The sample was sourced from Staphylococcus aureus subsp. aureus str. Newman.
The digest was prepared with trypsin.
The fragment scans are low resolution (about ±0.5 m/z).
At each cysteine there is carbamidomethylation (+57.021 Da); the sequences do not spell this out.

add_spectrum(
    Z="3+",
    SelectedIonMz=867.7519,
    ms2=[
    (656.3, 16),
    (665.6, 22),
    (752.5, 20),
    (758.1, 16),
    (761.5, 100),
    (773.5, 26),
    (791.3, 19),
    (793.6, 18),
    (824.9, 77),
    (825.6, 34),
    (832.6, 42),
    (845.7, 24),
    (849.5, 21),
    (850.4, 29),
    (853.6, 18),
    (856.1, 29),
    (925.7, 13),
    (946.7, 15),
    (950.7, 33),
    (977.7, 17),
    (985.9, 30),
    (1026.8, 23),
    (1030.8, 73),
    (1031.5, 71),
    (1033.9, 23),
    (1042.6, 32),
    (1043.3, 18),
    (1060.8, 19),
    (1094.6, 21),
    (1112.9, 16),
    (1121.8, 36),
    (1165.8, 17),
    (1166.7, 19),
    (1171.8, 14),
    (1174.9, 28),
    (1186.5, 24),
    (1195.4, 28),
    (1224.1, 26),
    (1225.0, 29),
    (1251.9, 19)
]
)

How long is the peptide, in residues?
It has 23 residues.

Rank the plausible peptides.
- VLM[Oxidation]SALANAEHNYDMNTDELVVK[Label:13C(6)15N(2)], 0.99

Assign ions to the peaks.
925.7 -> y8, 1171.8 -> y10, 793.6 -> y13(2+), 950.7 -> y16(2+), 985.9 -> y17(2+), 1042.6 -> y18(2+), 1121.8 -> y20(2+), 1195.4 -> y21(2+), 1251.9 -> y22(2+), 773.5 -> b14(2+), 946.7 -> b17(2+), 1174.9 -> b21(2+), 1224.1 -> b22(2+), 1165.8 -> b21-H2O(2+)